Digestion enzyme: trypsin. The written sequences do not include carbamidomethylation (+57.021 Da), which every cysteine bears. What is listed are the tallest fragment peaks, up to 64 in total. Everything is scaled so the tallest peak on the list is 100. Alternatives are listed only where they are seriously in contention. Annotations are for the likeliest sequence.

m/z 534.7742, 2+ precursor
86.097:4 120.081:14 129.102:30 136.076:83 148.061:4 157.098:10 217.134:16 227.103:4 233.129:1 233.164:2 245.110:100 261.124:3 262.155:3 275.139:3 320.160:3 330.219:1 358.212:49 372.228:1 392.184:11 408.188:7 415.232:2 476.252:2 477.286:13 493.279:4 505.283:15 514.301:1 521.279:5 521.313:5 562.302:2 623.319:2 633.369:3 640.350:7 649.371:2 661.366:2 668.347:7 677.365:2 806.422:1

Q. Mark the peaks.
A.
y_1: 148.061
y_2: 245.110
y_3: 392.184
b_2: 157.098
b_3: 320.160
b_6: 677.365
y_2-H2O: 227.103
b_7-H2O: 806.422
a_2: 129.102
a_6: 649.371
int YP-CO: 233.129
int YP: 261.124
int PFL: 358.212
int PFLF: 505.283
int YPFL: 521.279
imm(L/I): 86.097
imm(F): 120.081
imm(Y): 136.076

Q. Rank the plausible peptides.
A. GVYPFLFPE
Estimated probability: 0.98

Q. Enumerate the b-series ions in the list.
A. b2, b3 and b6.